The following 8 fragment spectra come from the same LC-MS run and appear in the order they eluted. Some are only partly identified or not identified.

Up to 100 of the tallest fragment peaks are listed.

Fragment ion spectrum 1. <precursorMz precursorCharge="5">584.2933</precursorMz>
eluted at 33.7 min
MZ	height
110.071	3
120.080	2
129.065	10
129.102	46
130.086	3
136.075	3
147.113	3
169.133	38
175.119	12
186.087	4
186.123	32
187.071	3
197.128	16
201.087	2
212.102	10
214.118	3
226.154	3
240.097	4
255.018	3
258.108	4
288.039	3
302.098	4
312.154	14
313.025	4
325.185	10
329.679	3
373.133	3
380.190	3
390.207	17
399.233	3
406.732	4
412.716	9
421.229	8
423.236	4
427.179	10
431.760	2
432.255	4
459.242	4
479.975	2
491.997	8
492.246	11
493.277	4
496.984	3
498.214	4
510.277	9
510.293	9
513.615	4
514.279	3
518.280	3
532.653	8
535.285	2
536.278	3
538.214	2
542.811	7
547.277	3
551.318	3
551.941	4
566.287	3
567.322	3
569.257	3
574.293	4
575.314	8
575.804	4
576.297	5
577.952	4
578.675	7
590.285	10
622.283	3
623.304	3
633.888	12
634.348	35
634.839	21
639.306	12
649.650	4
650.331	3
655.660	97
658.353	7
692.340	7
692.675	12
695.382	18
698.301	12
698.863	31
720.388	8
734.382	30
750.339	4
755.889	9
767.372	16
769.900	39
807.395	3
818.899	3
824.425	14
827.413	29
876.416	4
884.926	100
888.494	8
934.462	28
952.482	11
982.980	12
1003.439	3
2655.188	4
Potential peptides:
#1 GKPNIGQEQPVDDAAEVPQREPEKER picked at isotope +1, strong
Assignments:
169.13	int PV-28
175.12	y(1)
186.09	int GQ
186.12	b(2)
187.07	int DA
197.13	int PV
201.09	int AE
212.10	int PN
226.15	int KP
240.10	int QE-18
258.11	int QE
302.10	int DDA
312.15	int PVD
325.19	int PNI
329.68	y(5)^2
373.13	int DDAA
380.19	b(4)-17
390.21	y(9)^3
412.72	b(8)^2
427.18	int PVDD
432.26	y(3)
493.28	b(5)-17
536.28	y(8)^2
551.94	y(14)^3
566.29	b(11)-17^2
567.32	b(6)
569.26	int PVDDAA
575.80	y(9)-18^2
576.30	y(9)-17^2
590.29	y(15)^3
623.30	y(16)^3
639.31	int PNIGQE
655.66	y(17)^3
658.35	y(5)
695.38	b(7)
698.86	y(11)^2
734.38	y(12)^2
769.90	y(13)^2
807.40	b(8)-17
818.90	y(14)-17^2
824.43	b(8)
827.41	y(14)^2
876.42	y(15)-17^2
884.93	y(15)^2
934.46	y(16)^2
952.48	b(9)
982.98	y(17)^2

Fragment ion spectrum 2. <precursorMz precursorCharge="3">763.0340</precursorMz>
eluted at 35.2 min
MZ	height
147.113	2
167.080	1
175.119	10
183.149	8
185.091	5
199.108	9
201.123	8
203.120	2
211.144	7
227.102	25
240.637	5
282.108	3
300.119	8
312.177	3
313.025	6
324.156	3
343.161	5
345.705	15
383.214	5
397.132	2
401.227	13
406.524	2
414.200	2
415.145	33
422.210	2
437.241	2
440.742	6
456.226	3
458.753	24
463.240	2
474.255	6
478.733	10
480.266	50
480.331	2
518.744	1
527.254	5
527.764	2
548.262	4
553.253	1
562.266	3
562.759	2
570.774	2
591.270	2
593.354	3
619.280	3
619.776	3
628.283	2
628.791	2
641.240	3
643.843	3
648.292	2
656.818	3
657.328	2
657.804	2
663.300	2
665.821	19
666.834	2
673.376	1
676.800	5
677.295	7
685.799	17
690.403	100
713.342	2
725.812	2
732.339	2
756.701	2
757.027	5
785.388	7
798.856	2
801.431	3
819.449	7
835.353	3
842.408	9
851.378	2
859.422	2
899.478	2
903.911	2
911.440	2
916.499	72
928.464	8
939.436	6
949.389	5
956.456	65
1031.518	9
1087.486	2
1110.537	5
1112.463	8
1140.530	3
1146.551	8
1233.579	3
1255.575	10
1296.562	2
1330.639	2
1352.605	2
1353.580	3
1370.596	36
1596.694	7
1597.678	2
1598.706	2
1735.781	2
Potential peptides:
#1 PFRPASEGNPSDDPEPLPAHR picked at isotope +1, strong
Assignments:
167.08	int PS-18
175.12	y(1)
183.15	int PL-28
185.09	int PS
199.11	int PE-28
211.14	int PL
227.10	int PE
240.64	y(4)^2
282.11	int PSD-18
300.12	int PSD
312.18	y(2)
324.16	int PEP
345.71	y(6)^2
383.21	y(3)
401.23	b(3)
415.15	int PSDD
437.24	int PEPL
458.75	y(8)^2
463.24	y(4)-17
478.73	b(9)^2
480.27	y(4)
518.74	b(10)-17^2
527.25	b(10)^2
562.27	b(11)-17^2
570.77	b(11)^2
593.35	y(5)
619.28	b(12)-18^2
619.78	b(12)-17^2
628.28	b(12)^2
641.24	int PSDDPE
656.82	y(12)-18^2
665.82	y(12)^2
673.38	y(6)-17
676.80	b(13)-18^2
677.30	b(13)-17^2
685.80	b(13)^2
690.40	y(6)
725.81	b(14)-17^2
756.70	parent-18^3
757.03	parent-17^3
785.39	b(7)
798.86	b(15)^2
801.43	y(7)-18
819.45	y(7)
842.41	b(8)
899.48	y(8)-17
903.91	b(17)^2
916.50	y(8)
928.46	a(9)
939.44	b(9)-17
956.46	b(9)
1031.52	y(9)
1140.53	b(11)
1146.55	y(10)
1233.58	y(11)
1255.58	b(12)
1330.64	y(12)
1352.61	b(13)-18
1353.58	b(13)-17
1370.60	b(13)
1596.69	b(15)

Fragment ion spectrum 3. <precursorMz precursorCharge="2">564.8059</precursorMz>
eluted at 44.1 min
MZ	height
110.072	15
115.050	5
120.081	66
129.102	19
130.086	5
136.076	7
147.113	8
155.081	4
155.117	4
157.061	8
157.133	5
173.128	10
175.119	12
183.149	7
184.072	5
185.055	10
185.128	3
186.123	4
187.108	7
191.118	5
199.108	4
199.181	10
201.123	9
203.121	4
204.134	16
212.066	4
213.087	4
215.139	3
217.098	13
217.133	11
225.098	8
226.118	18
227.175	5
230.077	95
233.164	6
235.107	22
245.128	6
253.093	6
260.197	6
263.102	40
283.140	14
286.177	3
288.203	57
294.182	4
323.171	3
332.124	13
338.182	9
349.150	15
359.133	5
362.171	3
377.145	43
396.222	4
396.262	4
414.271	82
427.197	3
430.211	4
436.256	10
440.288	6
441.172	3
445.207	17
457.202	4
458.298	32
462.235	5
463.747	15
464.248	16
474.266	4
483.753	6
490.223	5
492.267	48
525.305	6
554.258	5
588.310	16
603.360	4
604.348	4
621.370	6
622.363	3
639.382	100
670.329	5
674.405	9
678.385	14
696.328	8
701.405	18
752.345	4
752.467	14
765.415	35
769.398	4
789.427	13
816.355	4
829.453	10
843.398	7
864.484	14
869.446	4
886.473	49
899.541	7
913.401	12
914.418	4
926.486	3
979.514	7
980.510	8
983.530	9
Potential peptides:
#1 NN[Deamidated]FIPQPIGK, weak
#2 N[Deamidated]NFIPQPIGK, very weak
Assignments (first sequence):
120.08	imm F
129.10	y(1)-18
130.09	y(1)-17
147.11	y(1)
186.12	y(2)-18
187.11	y(2)-17
204.13	y(2)
212.07	b(2)-18
230.08	b(2)
323.17	int PQP
349.15	a(3)
359.13	b(3)-18
377.15	b(3)
396.22	int QPIG
396.26	y(4)-18
414.27	y(4)
436.26	int IPQP
525.31	y(5)-17
639.38	y(6)
752.47	y(7)
899.54	y(8)

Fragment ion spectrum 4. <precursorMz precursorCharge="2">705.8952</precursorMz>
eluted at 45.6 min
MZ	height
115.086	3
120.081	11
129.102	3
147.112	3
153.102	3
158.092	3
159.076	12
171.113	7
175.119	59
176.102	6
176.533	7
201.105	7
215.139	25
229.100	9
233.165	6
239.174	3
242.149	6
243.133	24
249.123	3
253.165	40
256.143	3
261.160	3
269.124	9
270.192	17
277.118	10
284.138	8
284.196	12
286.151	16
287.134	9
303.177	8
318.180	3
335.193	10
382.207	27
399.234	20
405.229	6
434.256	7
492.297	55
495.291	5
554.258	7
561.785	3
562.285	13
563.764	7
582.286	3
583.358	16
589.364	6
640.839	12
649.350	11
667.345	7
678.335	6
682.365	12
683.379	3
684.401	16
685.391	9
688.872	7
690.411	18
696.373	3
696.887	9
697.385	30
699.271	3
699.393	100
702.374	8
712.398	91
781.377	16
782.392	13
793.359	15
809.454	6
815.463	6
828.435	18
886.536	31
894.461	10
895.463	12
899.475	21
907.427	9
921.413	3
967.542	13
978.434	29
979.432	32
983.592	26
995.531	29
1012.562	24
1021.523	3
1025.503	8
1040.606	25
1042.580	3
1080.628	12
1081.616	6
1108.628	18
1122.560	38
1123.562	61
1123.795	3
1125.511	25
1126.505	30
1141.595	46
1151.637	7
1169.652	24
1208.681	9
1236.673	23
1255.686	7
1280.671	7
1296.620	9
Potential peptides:
#1 IRELAEPWLQR, very strong
Assignments:
158.09	y(1)-17
175.12	y(1)
215.14	int EL-28
242.15	int LQ
243.13	int EL
253.17	b(2)-17
256.14	int PW-28
270.19	b(2)
284.14	int PW
286.15	y(2)-17
303.18	y(2)
382.21	b(3)-17
399.23	b(3)
405.23	b(7)^2
495.29	b(4)-17
583.36	b(5)
640.84	y(10)-17^2
649.35	y(10)^2
682.37	y(5)-17
684.40	a(6)
696.89	parent-18^2
697.39	parent-17^2
699.39	y(5)
712.40	b(6)
809.45	b(7)
828.44	y(6)
899.48	y(7)
967.54	a(8)
995.53	b(8)
1012.56	y(8)
1141.60	y(9)
1208.68	a(10)
1236.67	b(10)
1280.67	y(10)-17

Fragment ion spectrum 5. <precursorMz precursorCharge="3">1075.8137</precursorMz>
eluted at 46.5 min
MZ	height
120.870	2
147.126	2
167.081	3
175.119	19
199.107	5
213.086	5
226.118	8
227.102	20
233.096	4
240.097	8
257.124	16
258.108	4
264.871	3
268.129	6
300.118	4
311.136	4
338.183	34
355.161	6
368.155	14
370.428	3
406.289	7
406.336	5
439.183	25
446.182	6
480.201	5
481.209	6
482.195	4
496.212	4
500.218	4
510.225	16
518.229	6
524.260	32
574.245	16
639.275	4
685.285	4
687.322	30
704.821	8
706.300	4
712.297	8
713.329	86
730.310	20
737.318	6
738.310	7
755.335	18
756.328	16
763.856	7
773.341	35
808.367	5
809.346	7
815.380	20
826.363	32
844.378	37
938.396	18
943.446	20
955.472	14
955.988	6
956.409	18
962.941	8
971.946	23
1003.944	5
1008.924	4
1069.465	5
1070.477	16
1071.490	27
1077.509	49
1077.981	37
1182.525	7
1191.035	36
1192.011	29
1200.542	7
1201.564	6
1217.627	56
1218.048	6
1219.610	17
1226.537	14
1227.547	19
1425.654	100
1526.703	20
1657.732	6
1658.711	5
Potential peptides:
#1 STEQQQAAPEPDPSTMTPQEQQQYWYR picked at isotope +1, strong
Assignments:
175.12	y(1)
199.11	int TP
213.09	int PD
226.12	int PQ
227.10	int PE
233.10	int TM
240.10	int EQ-18
257.12	int QQ
258.11	int EQ
300.12	b(3)-18
338.18	y(2)
355.16	int PQE
439.18	int PEPD
446.18	b(4)
518.23	int PSTMT
524.26	y(3)
574.25	b(5)
685.29	b(6)-17
687.32	y(4)
704.82	y(10)-17^2
713.33	y(10)^2
755.34	b(7)-18
763.86	y(11)^2
773.34	b(7)
815.38	y(5)
826.36	b(8)-18
844.38	b(8)
943.45	y(6)
962.94	y(15)-18^2
971.95	y(15)^2
1069.47	parent-18^3
1070.48	b(10)
1071.49	y(7)
1077.98	y(17)^2
1182.53	y(8)-18
1191.04	y(19)^2
1200.54	y(8)
1218.05	y(20)-17^2
1226.54	y(20)^2
1425.65	y(10)
1526.70	y(11)
1657.73	y(12)

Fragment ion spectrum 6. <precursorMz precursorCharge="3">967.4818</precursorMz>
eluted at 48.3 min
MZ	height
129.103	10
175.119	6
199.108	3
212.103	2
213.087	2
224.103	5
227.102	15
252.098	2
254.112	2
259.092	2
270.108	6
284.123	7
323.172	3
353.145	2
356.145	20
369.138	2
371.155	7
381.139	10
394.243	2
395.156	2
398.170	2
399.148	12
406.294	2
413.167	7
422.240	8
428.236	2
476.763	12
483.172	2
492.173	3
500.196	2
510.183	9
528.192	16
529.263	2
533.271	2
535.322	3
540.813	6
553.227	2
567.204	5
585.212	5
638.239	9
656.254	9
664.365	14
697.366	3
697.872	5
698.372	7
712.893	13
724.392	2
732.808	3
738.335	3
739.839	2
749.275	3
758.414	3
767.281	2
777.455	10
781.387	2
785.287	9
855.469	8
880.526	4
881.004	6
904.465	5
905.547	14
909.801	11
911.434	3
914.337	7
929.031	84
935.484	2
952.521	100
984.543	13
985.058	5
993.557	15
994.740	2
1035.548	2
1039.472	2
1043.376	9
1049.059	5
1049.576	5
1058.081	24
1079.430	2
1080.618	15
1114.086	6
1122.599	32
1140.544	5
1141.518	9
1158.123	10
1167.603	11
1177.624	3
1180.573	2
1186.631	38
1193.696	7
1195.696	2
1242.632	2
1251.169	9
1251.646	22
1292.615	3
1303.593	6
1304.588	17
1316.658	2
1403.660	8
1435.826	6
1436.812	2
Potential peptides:
#1 DGPEEGAEEEPPQVLEIKPPPSAVTQR picked at isotope +1, strong
Assignments:
175.12	y(1)
199.11	int PE-28
227.10	int PE
252.10	b(3)-18
259.09	int EE
270.11	b(3)
284.12	int GPE
323.17	int PPQ
356.15	int PEE
371.16	a(4)
381.14	b(4)-18
399.15	b(4)
413.17	int GPEE
422.24	int PPQV
428.24	y(8)^2
476.76	y(9)^2
500.20	a(5)
510.18	b(5)-18
528.19	b(5)
535.32	int PPQVL
540.81	y(10)^2
567.20	b(6)-18
585.21	b(6)
638.24	b(7)-18
656.25	b(7)
664.37	int PPQVLE
758.41	y(7)
767.28	b(8)-18
785.29	b(8)
855.47	y(8)
909.80	y(25)^3
914.34	b(9)
929.03	y(17)^2
935.48	y(9)-17
952.52	y(9)
984.54	y(18)-18^2
985.06	y(18)-17^2
993.56	y(18)^2
1043.38	b(10)
1049.06	y(19)-18^2
1049.58	y(19)-17^2
1058.08	y(19)^2
1080.62	y(10)
1114.09	y(20)-17^2
1122.60	y(20)^2
1158.12	y(21)^2
1177.62	y(22)-18^2
1186.63	y(22)^2
1193.70	y(11)
1242.63	y(23)-17^2
1251.17	y(23)^2
1435.83	y(13)

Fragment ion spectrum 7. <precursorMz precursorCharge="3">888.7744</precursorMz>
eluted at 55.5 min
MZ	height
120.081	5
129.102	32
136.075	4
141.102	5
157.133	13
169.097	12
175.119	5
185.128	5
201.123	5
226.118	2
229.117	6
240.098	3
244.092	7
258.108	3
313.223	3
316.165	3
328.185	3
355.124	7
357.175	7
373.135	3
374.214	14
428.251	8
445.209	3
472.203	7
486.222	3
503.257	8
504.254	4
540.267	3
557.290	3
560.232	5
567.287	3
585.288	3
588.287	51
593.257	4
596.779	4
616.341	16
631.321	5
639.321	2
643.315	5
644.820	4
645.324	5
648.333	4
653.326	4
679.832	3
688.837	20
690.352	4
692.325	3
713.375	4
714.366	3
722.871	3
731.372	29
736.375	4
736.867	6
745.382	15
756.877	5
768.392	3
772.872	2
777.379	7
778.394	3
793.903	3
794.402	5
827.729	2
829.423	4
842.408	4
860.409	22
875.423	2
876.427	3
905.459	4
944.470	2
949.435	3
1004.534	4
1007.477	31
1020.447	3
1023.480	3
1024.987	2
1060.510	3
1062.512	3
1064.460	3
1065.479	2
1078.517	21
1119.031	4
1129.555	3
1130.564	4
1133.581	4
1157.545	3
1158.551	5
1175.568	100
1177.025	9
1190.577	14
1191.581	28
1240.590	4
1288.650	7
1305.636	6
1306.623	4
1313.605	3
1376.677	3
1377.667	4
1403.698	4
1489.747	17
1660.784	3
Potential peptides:
#1 ALKDGYEKVEQDLPAFEDLEGAAR, very strong
Assignments:
120.08	imm F
136.08	imm Y
141.10	int PA-28
157.13	a(2)
169.10	int PA
175.12	y(1)
185.13	b(2)
201.12	int VE-28
229.12	int VE
240.10	int EQ-18
244.09	int QD
258.11	int EQ
313.22	b(3)
316.17	int PAF
355.12	int EQD-18
357.18	int VEQ
373.14	int EQD
374.21	y(4)
428.25	b(4)
445.21	int PAFE
472.20	int VEQD
486.22	y(5)-17
503.26	y(5)
560.23	int PAFED
567.29	b(10)^2
588.29	y(11)^2
616.34	y(6)
631.32	b(11)^2
644.82	y(12)^2
645.32	y(12)^2+i
648.33	b(6)
679.83	b(12)-18^2
688.84	b(12)^2
731.37	y(7)
736.38	b(13)-18^2
736.87	b(13)-17^2
745.38	b(13)^2
777.38	b(7)
793.90	b(14)^2
794.40	b(14)^2+i
829.42	b(15)^2
842.41	y(8)-18
860.41	y(8)
905.46	b(8)
944.47	y(17)^2
1004.53	b(9)
1007.48	y(9)
1024.99	b(18)^2
1060.51	y(10)-18
1078.52	y(10)
1119.03	y(20)^2
1133.58	b(10)
1157.55	y(11)-18
1158.55	y(11)-17
1175.57	y(11)
1240.59	y(22)^2
1288.65	y(12)
1376.68	b(12)
1403.70	y(13)
1489.75	b(13)
1660.78	y(15)

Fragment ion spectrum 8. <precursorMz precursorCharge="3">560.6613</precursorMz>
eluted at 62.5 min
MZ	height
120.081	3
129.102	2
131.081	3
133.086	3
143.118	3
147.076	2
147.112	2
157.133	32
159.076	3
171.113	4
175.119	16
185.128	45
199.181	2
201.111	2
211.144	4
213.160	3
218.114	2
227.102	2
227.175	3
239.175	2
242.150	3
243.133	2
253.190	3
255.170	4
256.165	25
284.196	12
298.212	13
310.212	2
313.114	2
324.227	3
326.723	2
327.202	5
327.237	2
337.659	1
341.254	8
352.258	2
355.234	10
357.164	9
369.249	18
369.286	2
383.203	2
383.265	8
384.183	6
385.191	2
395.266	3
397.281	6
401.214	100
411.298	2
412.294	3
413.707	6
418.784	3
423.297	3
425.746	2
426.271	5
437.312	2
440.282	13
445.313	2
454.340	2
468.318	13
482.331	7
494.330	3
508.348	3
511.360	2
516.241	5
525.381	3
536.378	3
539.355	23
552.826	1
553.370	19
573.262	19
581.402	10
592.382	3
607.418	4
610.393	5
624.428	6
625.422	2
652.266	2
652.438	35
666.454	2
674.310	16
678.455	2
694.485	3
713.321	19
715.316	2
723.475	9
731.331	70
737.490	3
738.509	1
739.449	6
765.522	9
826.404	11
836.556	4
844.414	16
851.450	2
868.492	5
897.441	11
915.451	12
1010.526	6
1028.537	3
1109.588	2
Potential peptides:
#1 LAALLAVLALGTGDPER, very strong
Assignments:
131.08	int GT-28
143.12	int AV-28
157.13	a(2)
159.08	int GT
171.11	int AV
175.12	y(1)
185.13	b(2)
199.18	int LL-28
201.11	y(3)^2
213.16	int VL
227.10	int PE
227.18	int LL
242.15	int ALG
256.17	b(3)
284.20	int LAV
298.21	int ALL
337.66	y(6)^2
341.25	a(4)
355.23	int AVLA
357.16	y(7)-18^2
369.25	b(4)
383.20	y(3)-18
397.28	int LLAV
401.21	y(3)
413.71	y(8)-18^2
454.34	a(5)
482.33	b(5)
516.24	y(4)
553.37	b(6)
573.26	y(5)
652.44	b(7)
674.31	y(6)
713.32	y(7)-18
731.33	y(7)
765.52	b(8)
826.40	y(8)-18
836.56	b(9)
844.41	y(8)
897.44	y(9)-18
915.45	y(9)
1010.53	y(10)-18
1028.54	y(10)
1109.59	y(11)-18

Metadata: Taxonomy: Homo sapiens. Cleavage enzyme: trypsin. Fragmentation type: HCD.